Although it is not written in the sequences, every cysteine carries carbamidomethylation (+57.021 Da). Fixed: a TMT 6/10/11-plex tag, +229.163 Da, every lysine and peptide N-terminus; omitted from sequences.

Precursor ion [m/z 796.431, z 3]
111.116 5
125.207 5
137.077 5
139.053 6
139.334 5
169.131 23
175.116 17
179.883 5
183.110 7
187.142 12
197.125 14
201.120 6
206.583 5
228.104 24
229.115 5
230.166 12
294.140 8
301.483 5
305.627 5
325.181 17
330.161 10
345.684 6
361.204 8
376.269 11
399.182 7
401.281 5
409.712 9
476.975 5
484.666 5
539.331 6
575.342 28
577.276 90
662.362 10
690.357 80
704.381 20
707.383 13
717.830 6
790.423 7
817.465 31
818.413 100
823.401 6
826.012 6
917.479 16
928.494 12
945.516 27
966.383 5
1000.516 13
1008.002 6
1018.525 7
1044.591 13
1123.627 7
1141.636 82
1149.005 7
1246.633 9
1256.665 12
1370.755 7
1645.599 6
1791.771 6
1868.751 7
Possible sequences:
1. MSELQVTLDPVQLESSLLR, 0.99
Modifications: only the fixed ones
Molecular formula: C101[13C]4H180N25[15N]O34S
Share of listed intensity explained: 76%
Bond coverage: 15 of 18
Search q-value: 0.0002
Taxon: Mus musculus
Measured neutral mass: 2386.271 Da
Order taken from the database: S2-E3
Explained peaks:
- 175.116: y(1)+
- 401.281: y(3)+
- 575.342: y(5)+
- 704.381: y(6)+
- 817.465: y(7)+
- 945.516: y(8)+
- 1044.591: y(9)+
- 1141.636: y(10)+
- 1256.665: y(11)+
- 361.204: b(1)+
- 577.276: b(3)+
- 690.357: b(4)+
- 818.413: b(5)+
- 917.479: b(6)+
- 1018.525: b(7)+
- 1246.633: b(9)+
- 928.494: y(8)-NH3+
- 1123.627: y(10)-H2O+
- 1000.516: b(7)-H2O+
- 662.362: a(4)+
- 790.423: prec-H2O+++
- 169.131: PV-CO internal
- 183.110: VT-H2O internal
- 197.125: PV internal
- 201.120: VT internal
- 229.115: LD internal
- 325.181: PVQ internal
- 330.161: SEL internal
- 230.166: intact tag

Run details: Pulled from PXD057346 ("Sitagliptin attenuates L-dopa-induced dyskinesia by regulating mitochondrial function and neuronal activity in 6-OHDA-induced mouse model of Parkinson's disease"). Sample from Mus musculus. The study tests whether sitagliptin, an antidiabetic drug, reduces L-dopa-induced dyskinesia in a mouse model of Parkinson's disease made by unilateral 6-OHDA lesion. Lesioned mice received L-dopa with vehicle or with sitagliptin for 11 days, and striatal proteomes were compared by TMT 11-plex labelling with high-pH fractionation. Recorded for this sample: run type: fraction series; material: striatum; mixed conditions: vehicle + L-dopa and sitagliptin + L-dopa; fraction: fraction 05. The protease here was trypsin. MS/MS on Orbitrap Exploris 240, fragmentation by HCD.